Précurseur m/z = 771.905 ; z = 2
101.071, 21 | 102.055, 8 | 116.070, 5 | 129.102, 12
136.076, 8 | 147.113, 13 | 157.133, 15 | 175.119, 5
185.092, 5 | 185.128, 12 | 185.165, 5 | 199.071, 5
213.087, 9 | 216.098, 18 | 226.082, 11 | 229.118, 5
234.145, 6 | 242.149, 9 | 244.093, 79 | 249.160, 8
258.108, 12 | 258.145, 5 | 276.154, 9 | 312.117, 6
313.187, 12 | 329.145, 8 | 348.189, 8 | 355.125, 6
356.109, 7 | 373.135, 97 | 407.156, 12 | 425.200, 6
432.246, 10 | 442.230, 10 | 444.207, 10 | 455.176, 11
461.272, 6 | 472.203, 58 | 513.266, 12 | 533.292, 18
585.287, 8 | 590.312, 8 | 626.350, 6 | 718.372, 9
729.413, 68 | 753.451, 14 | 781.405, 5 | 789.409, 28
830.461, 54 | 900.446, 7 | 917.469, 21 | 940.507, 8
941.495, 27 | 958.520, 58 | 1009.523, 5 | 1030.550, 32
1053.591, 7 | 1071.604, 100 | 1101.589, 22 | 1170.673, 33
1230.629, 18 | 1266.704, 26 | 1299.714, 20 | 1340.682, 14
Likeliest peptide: NEEVIQTPVTGVEK
Assignment confidence: 99%
Formula: C66H111N17O25
Monoisotopic mass: 1541.7937 Da
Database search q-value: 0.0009
Precursor neutral mass: 1541.795 Da
Annotation: 1071.604 is y10, 373.135 is b3, 244.093 is b2, 729.413 is y7, 958.520 is y9, 472.203 is b4, 830.461 is y8, 1170.673 is y11, 941.495 is y9-NH3, 101.071 is Imm-Q, 1299.714 is y12, 216.098 is a2, 533.292 is y5, 147.113 is y1, 129.102 is y1-H2O, 226.082 is b2-H2O, 455.176 is b4-NH3, 432.246 is y4, 444.207 is a4, 276.154 is y2, 242.149 is IQ internal, 585.287 is b5, 940.507 is y9-H2O, 102.055 is Imm-E, 1053.591 is y10-H2O, 356.109 is b3-NH3, 355.125 is b3-H2O, 229.118 is EV internal, 258.145 is y2-H2O

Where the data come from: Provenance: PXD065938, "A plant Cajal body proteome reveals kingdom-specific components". Species of origin: Nicotiana benthamiana. The sample: material: leaf nuclear fractions and isolated Cajal bodies; extract: fluorescence-activated sorted nuclei and particles, crosslink reversed; method: label-free, Orbitrap Exploris 480, top20 HCD; pooled peak list. The sample was digested using trypsin. Note that fragments of known charge are reported as if singly charged.